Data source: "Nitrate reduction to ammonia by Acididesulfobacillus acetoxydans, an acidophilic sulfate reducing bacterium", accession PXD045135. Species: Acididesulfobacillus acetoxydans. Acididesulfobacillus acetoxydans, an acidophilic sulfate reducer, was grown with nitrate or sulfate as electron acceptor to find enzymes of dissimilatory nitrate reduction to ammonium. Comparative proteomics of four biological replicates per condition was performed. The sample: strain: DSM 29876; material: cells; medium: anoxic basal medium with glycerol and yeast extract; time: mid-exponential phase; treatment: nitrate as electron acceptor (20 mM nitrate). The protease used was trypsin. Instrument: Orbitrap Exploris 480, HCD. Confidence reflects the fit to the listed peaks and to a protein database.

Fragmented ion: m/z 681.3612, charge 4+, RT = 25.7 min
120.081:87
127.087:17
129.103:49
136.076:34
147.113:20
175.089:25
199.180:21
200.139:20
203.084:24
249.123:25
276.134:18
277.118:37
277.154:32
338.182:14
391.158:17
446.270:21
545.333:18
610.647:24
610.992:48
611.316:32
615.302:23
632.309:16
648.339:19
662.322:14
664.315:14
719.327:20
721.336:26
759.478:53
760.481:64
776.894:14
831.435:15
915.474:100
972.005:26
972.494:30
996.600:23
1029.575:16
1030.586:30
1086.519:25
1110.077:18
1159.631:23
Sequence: FENLYLLPAAQTKDKTAVSPEQMK (0.90)
Molecular formula: C122H196N30O38S
Precursor error: +4.0 ppm
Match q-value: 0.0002
Protein's organism: Acididesulfobacillus acetoxydans
Observed mass: 2721.416 Da
Order taken from the database: F1-E2, Y5-L6, P8-A9, A10-V18, P20-M23
Ion assignments: 120.081 -> imm F; 129.103 -> y1-18; 136.076 -> imm Y; 147.113 -> y1; 249.123 -> a2; 277.118 -> b2; 277.154 -> LY internal; 391.158 -> b3; 610.647 -> y17^3; 632.309 -> y5; 648.339 -> y18^3; 719.327 -> y6; 831.435 -> y15^2; 915.474 -> y17^2; 972.005 -> y18^2; 972.494 -> y9-18; 1110.077 -> y20^2